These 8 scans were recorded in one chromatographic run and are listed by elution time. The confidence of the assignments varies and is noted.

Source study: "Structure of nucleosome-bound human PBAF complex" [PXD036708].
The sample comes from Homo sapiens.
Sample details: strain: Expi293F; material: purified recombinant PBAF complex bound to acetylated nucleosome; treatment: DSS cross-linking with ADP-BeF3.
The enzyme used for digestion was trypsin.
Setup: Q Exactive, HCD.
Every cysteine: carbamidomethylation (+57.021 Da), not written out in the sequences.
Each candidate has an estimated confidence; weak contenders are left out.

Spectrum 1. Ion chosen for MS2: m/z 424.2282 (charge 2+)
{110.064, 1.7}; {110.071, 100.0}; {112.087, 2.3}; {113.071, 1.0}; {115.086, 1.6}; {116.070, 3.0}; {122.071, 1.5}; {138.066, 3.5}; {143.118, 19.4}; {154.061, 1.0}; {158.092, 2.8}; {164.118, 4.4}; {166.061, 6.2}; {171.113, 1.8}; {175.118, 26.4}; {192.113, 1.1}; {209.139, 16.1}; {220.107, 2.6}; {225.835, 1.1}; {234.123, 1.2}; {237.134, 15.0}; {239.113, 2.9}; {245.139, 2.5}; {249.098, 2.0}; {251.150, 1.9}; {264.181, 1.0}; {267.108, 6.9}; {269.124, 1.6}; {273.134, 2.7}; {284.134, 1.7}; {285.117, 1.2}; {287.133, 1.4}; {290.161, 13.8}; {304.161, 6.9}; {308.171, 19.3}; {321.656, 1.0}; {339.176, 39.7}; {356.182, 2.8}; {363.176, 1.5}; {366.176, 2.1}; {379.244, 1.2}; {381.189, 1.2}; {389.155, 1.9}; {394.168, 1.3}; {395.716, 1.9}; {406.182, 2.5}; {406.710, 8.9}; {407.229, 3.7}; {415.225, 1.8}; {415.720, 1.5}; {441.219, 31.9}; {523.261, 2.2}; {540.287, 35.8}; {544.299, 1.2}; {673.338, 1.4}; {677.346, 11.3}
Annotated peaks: 175.118 y1 | 304.161 y2 | 441.219 y3 | 540.287 y4 | 677.346 y5 | 339.176 y5²⁺ | 395.716 y6²⁺ | 171.113 b2 | 308.171 b3 | 544.299 b5 | 673.338 b6 | 158.092 y1-NH3 | 287.133 y2-NH3 | 523.261 y4-NH3 | 290.161 b3-H2O | 143.118 a2 | 415.225 precursor-H2O²⁺ | 415.720 precursor-NH3²⁺ | 209.139 internal HV-CO | 237.134 internal HV | 239.113 internal HE-CO | 249.098 internal HE-H2O | 251.150 internal LH | 267.108 internal HE | 366.176 internal VHE | 110.071 imm. H | 112.087 imm. R-NH3
Plausible peptides:
1. GLHVHER: near certain

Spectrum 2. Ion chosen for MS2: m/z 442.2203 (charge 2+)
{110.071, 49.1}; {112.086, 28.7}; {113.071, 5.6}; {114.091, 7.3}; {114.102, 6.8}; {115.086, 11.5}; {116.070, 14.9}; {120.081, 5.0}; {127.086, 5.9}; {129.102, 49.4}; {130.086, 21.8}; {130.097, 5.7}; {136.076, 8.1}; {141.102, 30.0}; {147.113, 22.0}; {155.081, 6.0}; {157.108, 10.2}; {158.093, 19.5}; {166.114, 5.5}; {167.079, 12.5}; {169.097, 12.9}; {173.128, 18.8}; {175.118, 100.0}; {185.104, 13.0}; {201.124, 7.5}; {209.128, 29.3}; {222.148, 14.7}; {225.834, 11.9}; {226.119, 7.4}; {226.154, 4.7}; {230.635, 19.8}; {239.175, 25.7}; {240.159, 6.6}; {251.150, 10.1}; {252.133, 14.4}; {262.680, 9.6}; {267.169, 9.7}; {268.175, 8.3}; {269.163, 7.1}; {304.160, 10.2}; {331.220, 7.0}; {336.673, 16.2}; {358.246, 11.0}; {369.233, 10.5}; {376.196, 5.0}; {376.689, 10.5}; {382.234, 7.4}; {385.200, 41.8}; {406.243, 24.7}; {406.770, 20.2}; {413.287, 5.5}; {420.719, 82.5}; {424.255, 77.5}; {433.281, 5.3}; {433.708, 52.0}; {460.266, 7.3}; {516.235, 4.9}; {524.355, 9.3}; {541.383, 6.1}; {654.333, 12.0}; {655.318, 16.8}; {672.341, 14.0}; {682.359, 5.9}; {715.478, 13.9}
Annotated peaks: 175.118 y1 | 331.220 y2 | 460.266 y3 | 672.341 y5 | 336.673 y5²⁺ | 385.200 y6²⁺ | 157.108 y1-H2O | 158.093 y1-NH3 | 654.333 y5-H2O | 655.318 y5-NH3 | 376.196 y6-H2O²⁺ | 376.689 y6-NH3²⁺ | 433.708 precursor-NH3²⁺ | 112.086 imm. R-NH3
Plausible peptides:
1. [Carbamyl]-APPDERR: very likely

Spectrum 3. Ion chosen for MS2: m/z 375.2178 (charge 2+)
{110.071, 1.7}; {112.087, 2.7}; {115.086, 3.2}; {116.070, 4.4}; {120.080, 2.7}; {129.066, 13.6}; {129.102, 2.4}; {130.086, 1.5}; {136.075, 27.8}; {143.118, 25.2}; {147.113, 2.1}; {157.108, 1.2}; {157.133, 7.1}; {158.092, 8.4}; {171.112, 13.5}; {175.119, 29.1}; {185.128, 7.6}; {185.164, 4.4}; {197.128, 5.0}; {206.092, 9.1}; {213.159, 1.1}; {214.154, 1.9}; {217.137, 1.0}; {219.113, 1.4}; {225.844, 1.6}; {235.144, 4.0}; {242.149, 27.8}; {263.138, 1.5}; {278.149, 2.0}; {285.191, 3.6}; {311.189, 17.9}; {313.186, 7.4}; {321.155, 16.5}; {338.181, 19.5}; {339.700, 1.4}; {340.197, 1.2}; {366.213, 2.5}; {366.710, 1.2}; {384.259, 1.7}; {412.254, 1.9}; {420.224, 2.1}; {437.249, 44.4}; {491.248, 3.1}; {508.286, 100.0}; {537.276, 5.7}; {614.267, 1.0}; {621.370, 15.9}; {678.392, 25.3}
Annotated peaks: 175.119 y1 | 338.181 y2 | 437.249 y3 | 508.286 y4 | 621.370 y5 | 311.189 y5²⁺ | 678.392 y6 | 339.700 y6²⁺ | 129.066 b2 | 242.149 b3 | 313.186 b4 | 412.254 b5 | 157.108 y1-H2O | 158.092 y1-NH3 | 321.155 y2-NH3 | 420.224 y3-NH3 | 214.154 a3 | 285.191 a4 | 384.259 a5 | 366.213 precursor-H2O²⁺ | 143.118 internal GL-CO | 157.133 internal LA-CO | 171.112 internal GL | 185.128 internal LA | 235.144 internal VY-CO | 263.138 internal VY | 112.087 imm. R-NH3 | 136.075 imm. Y
Plausible peptides:
1. AGLAVYR: near certain

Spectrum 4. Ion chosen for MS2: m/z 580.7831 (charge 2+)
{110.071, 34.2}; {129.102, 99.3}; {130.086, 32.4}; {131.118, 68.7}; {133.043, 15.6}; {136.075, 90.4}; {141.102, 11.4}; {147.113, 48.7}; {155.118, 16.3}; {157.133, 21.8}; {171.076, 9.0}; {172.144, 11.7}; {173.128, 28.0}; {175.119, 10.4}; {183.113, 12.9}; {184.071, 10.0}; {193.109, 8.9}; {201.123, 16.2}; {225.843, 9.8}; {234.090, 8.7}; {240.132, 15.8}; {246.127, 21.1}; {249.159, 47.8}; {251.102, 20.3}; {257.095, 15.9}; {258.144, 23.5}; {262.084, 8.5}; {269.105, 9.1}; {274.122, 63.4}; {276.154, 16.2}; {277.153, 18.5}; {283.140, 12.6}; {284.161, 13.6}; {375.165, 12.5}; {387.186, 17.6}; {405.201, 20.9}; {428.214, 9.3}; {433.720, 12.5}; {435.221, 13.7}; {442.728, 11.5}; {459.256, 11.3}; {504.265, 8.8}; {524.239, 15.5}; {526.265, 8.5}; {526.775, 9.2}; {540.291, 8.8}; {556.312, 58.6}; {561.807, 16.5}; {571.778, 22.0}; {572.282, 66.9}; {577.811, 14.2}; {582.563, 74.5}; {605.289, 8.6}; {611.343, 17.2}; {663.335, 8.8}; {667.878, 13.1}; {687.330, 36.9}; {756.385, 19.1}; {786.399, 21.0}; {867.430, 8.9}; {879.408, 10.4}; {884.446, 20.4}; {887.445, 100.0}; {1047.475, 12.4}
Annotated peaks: 147.113 y1 | 276.154 y2 | 405.201 y3 | 504.265 y4 | 687.330 y6 | 786.399 y7 | 887.445 y8 | 1047.475 y9 | 524.239 y9²⁺ | 274.122 b2 | 375.165 b3 | 129.102 y1-H2O | 130.086 y1-NH3 | 258.144 y2-H2O | 387.186 y3-H2O | 435.221 y8-H2O²⁺ | 246.127 a2 | 571.778 precursor-H2O²⁺ | 283.140 internal VNS[Dehydrated] | 133.043 imm. C(cam)
Plausible peptides:
1. LCTVNS[Dehydrated]VEEK: very likely

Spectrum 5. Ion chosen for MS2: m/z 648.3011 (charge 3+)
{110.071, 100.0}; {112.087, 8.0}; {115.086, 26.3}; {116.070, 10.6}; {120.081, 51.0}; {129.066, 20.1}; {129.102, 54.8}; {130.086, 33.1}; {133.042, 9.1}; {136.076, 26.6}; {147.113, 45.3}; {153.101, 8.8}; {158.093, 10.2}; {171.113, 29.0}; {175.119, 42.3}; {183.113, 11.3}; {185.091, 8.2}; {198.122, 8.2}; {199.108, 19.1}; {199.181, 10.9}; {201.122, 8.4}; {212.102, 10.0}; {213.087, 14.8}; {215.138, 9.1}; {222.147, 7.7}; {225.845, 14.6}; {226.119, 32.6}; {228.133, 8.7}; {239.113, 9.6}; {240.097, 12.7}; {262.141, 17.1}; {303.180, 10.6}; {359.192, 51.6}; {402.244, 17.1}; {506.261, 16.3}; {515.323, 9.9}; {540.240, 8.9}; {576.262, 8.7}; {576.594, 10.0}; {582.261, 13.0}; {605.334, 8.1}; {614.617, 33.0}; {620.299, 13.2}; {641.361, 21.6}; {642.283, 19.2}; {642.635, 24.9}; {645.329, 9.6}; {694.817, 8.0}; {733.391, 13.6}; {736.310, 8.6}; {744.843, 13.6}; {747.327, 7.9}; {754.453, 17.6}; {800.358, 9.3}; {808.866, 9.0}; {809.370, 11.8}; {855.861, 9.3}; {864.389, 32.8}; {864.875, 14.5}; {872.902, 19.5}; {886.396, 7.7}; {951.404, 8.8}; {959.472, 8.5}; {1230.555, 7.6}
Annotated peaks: none
Plausible peptides: unknown

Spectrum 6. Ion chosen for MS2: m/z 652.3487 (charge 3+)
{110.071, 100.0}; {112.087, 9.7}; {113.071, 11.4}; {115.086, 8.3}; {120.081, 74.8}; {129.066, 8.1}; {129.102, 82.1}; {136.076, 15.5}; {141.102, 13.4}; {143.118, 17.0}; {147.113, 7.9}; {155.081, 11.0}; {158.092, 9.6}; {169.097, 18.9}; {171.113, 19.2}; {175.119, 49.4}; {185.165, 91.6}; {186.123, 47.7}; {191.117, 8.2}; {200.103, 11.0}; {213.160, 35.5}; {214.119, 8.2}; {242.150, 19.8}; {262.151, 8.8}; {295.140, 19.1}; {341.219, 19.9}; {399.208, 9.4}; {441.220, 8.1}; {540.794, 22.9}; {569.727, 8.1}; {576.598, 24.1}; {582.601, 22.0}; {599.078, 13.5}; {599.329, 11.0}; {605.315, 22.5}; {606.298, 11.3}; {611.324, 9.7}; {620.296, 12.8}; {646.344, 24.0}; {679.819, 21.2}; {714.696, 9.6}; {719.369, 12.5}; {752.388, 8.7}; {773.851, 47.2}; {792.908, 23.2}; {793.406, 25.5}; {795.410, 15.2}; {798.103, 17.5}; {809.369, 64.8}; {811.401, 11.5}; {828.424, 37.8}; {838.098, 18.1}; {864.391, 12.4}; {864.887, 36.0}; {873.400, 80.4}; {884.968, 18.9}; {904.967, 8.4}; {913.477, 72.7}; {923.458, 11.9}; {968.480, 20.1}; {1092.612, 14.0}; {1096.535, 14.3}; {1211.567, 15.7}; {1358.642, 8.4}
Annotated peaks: 175.119 y1 | 262.151 y2 | 399.208 y3 | 811.401 y6 | 540.794 y8²⁺ | 605.315 y9²⁺ | 719.369 y11²⁺ | 792.908 y12²⁺ | 828.424 y13²⁺ | 884.968 y14²⁺ | 913.477 y15²⁺ | 186.123 b2 | 158.092 y1-NH3 | 904.967 y15-NH3²⁺ | 169.097 b2-NH3 | 141.102 b3-H2O²⁺ | 646.344 precursor-NH3³⁺ | 242.150 internal GLA | 110.071 imm. H | 112.087 imm. R-NH3 | 120.081 imm. F | 793.406 y12²⁺ iso1
Plausible peptides:
1. KGLAFLDELRQFHHSR as its M+1 isotope: near certain

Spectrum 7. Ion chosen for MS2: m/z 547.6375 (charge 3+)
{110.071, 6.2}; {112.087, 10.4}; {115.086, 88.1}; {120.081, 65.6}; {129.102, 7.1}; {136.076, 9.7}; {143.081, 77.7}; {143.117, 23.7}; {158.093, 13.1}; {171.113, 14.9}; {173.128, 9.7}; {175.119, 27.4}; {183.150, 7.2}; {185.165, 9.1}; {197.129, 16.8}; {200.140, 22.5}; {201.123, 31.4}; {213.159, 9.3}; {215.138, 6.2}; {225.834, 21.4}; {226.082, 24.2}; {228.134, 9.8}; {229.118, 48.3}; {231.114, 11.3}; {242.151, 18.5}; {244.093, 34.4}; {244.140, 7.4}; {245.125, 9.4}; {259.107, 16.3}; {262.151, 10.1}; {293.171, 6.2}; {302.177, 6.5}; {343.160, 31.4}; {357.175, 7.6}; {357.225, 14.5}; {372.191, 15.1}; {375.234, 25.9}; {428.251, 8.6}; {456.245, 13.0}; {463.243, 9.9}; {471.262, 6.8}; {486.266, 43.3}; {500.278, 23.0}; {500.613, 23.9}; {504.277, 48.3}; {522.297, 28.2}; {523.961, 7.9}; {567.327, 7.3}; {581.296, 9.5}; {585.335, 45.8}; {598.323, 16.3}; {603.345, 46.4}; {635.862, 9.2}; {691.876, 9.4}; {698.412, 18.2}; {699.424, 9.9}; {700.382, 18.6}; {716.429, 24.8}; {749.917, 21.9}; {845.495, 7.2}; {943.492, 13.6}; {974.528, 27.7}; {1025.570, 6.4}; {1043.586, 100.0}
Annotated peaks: 175.119 y1 | 262.151 y2 | 375.234 y3 | 504.277 y4 | 603.345 y5 | 302.177 y5²⁺ | 716.429 y6 | 1043.586 y9 | 522.297 y9²⁺ | 635.862 y11²⁺ | 700.382 y12²⁺ | 749.917 y13²⁺ | 500.278 y13³⁺ | 523.961 y14³⁺ | 143.081 b2 | 242.151 b3 | 598.323 b6 | 158.093 y1-NH3 | 244.140 y2-H2O | 245.125 y2-NH3 | 357.225 y3-H2O | 486.266 y4-H2O | 585.335 y5-H2O | 293.171 y5-H2O²⁺ | 845.495 y7-H2O | 1025.570 y9-H2O | 581.296 b6-NH3 | 115.086 a2 | 143.117 internal AV-CO | 171.113 internal AV | 173.128 internal LS-CO | 185.165 internal LV-CO | 200.140 internal NL-CO | 201.123 internal LS | 213.159 internal LV | 226.082 internal EN-H2O | 228.134 internal NL | 229.118 internal VE | 231.114 internal T[Dehydrated]F | 244.093 internal EN | 343.160 internal VEN | 357.175 internal ENL | 456.245 internal VENL | 112.087 imm. R-NH3 | 120.081 imm. F | 500.613 y13³⁺ iso1
Plausible peptides:
1. AAVENLPT[Dehydrated]FLVELSR: toss-up
2. AAVENLPTFLVE[Dehydrated]LSR: long shot
The fragments leave the site open.

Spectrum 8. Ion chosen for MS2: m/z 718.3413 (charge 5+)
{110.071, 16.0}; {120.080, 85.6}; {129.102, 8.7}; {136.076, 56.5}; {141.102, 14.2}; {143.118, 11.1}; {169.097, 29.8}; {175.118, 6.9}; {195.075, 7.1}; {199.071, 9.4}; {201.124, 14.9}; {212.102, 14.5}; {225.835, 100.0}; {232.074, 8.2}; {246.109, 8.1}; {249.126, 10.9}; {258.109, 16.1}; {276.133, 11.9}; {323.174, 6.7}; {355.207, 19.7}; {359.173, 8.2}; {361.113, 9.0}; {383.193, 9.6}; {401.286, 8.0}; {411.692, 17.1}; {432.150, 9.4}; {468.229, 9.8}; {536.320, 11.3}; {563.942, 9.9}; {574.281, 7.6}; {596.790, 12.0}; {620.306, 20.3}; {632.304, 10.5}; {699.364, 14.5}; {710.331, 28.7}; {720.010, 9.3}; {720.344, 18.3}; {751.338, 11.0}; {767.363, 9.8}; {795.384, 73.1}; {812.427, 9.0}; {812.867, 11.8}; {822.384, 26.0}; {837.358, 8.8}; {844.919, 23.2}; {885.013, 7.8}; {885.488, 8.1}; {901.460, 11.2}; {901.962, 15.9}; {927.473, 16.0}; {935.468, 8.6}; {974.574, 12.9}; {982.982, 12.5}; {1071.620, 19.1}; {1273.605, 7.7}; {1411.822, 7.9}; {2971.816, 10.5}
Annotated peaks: 355.207 y3 | 699.364 y6 | 927.473 y8 | 710.331 y12²⁺ | 795.384 y14²⁺ | 844.919 y15²⁺ | 901.460 y16²⁺ | 982.982 y17²⁺ | 276.133 b2 | 620.306 b6 | 751.338 b7 | 822.384 b8 | 935.468 b9 | 129.102 y1-H2O | 201.124 y2-NH3 | 232.074 internal AC | 246.109 internal SSA | 258.109 internal QE | 110.071 imm. H | 120.080 imm. F | 136.076 imm. Y | 901.962 y16²⁺ iso1
Plausible peptides:
1. FQSSAVMALQEACEAYLVGLFEDTN[Deamidated]LCAIHAK: very likely